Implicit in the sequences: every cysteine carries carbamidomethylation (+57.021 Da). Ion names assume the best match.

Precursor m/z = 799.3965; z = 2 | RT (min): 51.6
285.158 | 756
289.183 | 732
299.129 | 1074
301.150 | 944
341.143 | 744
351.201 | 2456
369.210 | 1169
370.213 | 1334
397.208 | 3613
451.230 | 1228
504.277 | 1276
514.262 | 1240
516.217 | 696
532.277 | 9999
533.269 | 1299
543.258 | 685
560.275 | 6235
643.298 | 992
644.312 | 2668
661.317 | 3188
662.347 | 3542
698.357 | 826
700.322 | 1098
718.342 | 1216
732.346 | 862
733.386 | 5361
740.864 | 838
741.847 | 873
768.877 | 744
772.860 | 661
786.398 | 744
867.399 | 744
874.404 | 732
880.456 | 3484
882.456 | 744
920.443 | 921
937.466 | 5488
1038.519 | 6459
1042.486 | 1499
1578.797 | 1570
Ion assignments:
ion	m/z
y3 +AAK	289.183
y5 +SQ	504.277
y7 +GT	662.347
y8 +A	733.386
y9 +F	880.456
y10 +G	937.466
y11 +T	1038.519
b4	397.208
b5 +Y	560.275
b6 +T	661.317
b7 +G	718.342
y10-NH3	920.443
b6-H2O	643.298
b7-H2O	700.322
a4	369.210
a5	532.277
Peptide call: ISVN(-17.03)YTGFAGTSQAAK (confidence 0.70); or none of these (confidence 0.30)
Measured neutral mass: 1596.778 Da

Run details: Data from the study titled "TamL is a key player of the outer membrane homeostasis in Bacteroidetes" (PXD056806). Taxonomy: Flavobacterium johnsoniae. The sample: medium: CYE medium. Protease used: trypsin. What were the spectra measured on? timsTOF Pro.